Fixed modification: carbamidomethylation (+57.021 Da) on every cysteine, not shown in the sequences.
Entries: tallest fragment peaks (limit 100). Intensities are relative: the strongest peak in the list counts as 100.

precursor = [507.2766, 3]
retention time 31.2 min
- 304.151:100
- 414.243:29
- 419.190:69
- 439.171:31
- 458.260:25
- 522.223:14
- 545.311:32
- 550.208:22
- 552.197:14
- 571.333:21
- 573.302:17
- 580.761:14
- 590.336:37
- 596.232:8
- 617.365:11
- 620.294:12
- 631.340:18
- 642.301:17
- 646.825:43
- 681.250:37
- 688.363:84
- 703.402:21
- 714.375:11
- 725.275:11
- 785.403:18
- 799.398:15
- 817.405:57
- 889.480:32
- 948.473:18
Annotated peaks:
- y3+ +DER, 419.190
- y5+ +VI, 631.340
- y6+ +G, 688.363
- y7+ +E, 817.405
- b5+, 590.336
- b8+ +LEG, 889.480
- y7-H2O+, 799.398
- b5-NH3+, 573.302
Leading candidate: GKLQYLEGVIDER - 0.90
PTMs: none
Elemental formula: C67H110N18O22
Calculated mass: 1518.8042 Da
Precursor error: +2.5 ppm
Bonds covered: 5 of 12
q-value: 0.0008
Measured neutral mass: 1518.808 Da
Stretches of unproven order: G1-Y5, V9-I10, D11-R13

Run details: Biological source: Arabidopsis thaliana. The sample: material: rosette leaf, StrepTactin affinity eluate. The peptides result from digestion with trypsin. The measurements were made on Q Exactive.